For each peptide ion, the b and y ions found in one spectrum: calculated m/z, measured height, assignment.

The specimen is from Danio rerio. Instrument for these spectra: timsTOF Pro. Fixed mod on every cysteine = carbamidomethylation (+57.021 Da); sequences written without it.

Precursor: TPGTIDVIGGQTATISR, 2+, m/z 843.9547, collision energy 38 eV
256.129	558	b3
357.177	984	b4
375.235	279	y3
470.261	999	b5
476.283	793	y4
547.320	382	y5
585.288	543	b6
648.367	735	y6
684.356	749	b7
776.426	676	y7
797.440	617	b8
833.448	573	y8
890.469	940	y9
911.483	529	b10
1003.553	867	y10
1039.542	162	b11
1102.621	279	y11
1140.589	132	b12
1211.627	147	b13
1217.648	162	y12
1312.674	367	b14
1330.733	397	y13

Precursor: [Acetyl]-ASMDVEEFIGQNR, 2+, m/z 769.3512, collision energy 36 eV
289.162	141	y2
332.127	158	b3
417.220	349	y3
447.154	459	b4
474.242	999	y4
546.223	231	b5
587.326	453	y5
675.265	322	b6
734.394	453	y6
804.308	101	b7
863.437	255	y7
951.376	37	b8
992.480	349	y8
1091.548	154	y9
1206.575	34	y10

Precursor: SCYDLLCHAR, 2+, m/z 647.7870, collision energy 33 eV
246.156	568	y2
248.070	465	b2
383.215	715	y3
411.133	522	b3
526.160	954	b4
543.246	818	y4
639.244	363	b5
656.330	636	y5
752.328	647	b6
769.414	238	y6
884.441	999	y7
1047.504	102	y8
1049.418	272	b8
1207.535	102	y9

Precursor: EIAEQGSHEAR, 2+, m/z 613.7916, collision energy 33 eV
243.134	854	b2
246.156	672	y2
375.199	236	y3
443.214	745	b4
512.258	345	y4
599.290	654	y5
656.311	908	y6
784.370	999	y7
913.412	363	y8
984.449	745	y9